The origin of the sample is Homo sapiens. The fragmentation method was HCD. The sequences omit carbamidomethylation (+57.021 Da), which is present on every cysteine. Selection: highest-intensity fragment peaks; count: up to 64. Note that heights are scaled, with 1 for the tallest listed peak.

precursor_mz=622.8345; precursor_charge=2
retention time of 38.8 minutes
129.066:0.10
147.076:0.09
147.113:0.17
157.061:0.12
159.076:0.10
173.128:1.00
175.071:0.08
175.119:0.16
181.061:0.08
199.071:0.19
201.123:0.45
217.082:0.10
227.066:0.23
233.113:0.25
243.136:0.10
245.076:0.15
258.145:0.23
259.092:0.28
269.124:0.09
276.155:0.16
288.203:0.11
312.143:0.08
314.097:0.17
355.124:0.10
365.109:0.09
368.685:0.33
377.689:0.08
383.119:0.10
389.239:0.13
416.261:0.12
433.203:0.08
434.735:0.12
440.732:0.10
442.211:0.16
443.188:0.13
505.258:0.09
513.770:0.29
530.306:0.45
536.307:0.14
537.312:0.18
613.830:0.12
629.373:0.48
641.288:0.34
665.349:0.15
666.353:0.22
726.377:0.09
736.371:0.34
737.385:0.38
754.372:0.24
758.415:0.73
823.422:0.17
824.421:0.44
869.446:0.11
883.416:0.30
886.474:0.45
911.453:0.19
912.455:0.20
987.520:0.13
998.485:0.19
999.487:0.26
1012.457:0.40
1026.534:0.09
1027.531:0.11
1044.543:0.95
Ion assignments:
mz,ion
175.119,y1 +R
288.203,y2 +L
416.261,y3 +Q
530.306,y4 +N
629.373,y5 +V
758.415,y6 +E
886.474,y7 +Q
987.520,y8 +T
1044.543,y9 +G
201.123,b2 +SL
258.145,b3 +G
869.446,y7-17
434.735,y7-18^2+
1026.534,y9-18
513.770,y9-18^2+
173.128,a2
613.830,p-18^2+
159.076,internal-GT
1027.531,y9-18 iso1
Candidate: SLGTQEVNQLR
Confidence in the match: near certain, 99%
Next best: none found
Calculated monoisotopic mass: 1243.6521 Da | From protein: Sorting nexin-32 (SNX32, Q86XE0) | Protein positions: 251-261 | Species: Homo sapiens | Residues the ladder does not order: S1-L2
Apparently also in the isolation window: EDSSSAEFLEK [z=2] - y1 147.113, b2 245.076, y2 276.155, y3 389.239, y4 536.307, y5 665.349, y7 823.422